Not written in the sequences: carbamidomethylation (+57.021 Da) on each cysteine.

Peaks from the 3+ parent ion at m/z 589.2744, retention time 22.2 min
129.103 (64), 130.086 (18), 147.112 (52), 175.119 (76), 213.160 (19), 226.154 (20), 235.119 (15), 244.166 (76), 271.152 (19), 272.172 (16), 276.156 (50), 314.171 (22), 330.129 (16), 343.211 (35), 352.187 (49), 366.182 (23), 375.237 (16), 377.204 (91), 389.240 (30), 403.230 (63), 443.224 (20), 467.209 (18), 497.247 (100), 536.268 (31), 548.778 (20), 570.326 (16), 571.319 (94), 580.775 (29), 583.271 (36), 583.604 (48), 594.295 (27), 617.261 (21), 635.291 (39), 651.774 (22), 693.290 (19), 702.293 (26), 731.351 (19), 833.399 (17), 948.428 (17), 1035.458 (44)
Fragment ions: [(147.112, "y1 +K"), (244.166, "y2 +P"), (833.399, "y8"), (948.428, "y9 +D"), (1035.458, "y10 +S"), (635.291, "y12²⁺ +PH"), (271.152, "b2 +NR"), (497.247, "b4 +PE"), (594.295, "b5 +P"), (731.351, "b6 +H"), (366.182, "b6²⁺"), (467.209, "b8²⁺ +SD"), (617.261, "b11²⁺ +ENG"), (129.103, "y1-H2O"), (130.086, "y1-NH3"), (226.154, "y2-H2O"), (651.774, "b12-H2O²⁺"), (702.293, "b13-H2O²⁺"), (583.271, "precursor-H2O³⁺"), (583.604, "precursor-NH3³⁺"), (235.119, "internal-PH")]
First choice: NRPEPHSDENGSTTPK
Confidence in the match: 0.99
PTMs: none
Theoretical neutral mass: 1764.8027 Da
Mass error: -0.8 ppm
Share of listed intensity explained: 50%
Bonds covered: 9 of 15
Protein: CCAAT/enhancer-binding protein zeta (CEBPZ, Q03701)
Observed mass: 1764.801 Da
Order not fixed by the main ion series: N1-R2, P3-E4, E9-G11, S12-T14

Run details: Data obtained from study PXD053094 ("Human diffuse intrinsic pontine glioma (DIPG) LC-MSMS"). Sample origin: Homo sapiens. Sample details: material: anti-Flag immunoprecipitate from whole-cell lysate; extract: Flag affinity pull-down, SDS-PAGE gel bands. The proteins had been digested by trypsin. Spectra from Q Exactive HF, fragmentation method HCD.